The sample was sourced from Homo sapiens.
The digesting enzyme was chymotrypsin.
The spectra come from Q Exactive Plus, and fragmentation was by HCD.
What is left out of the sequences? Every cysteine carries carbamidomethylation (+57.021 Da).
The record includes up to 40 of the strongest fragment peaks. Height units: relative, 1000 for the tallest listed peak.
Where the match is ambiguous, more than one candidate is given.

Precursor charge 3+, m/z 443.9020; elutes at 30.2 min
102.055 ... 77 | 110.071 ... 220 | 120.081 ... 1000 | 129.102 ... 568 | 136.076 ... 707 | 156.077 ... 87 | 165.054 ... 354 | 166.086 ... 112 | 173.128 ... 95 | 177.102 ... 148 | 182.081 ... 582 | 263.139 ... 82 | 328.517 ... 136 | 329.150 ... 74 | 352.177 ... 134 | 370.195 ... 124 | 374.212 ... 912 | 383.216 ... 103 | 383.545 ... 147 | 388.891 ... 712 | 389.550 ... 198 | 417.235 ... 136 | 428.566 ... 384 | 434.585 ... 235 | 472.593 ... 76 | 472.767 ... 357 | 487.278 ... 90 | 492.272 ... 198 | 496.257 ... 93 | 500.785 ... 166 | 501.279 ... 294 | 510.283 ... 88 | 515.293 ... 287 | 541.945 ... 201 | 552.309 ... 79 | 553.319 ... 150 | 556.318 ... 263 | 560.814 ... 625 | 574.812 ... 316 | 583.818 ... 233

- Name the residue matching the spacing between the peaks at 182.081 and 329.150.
  For a gap of 147.069, the match is phenylalanine (F), with residue mass 147.068.

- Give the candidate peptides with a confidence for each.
  RSSRSEIKGFY (prob. 99%)

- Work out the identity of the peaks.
  y1 +Y 182.081
y2 +F 329.150
b4 487.278
b6^2 +SE 352.177
b8^2 +IK 472.767
b9^2 +G 501.279
b10^2 +F 574.812
y4-18 496.257
b9-18^2 492.272
Imm-E 102.055
Imm-F 120.081
Imm-Y 136.076

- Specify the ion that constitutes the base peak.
  mz=120.081; ion=Imm-F; description=the immonium ion of phenylalanine

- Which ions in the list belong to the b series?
  b4, b6, b8, b9 and b10.

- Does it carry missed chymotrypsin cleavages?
  1 skipped, after F10.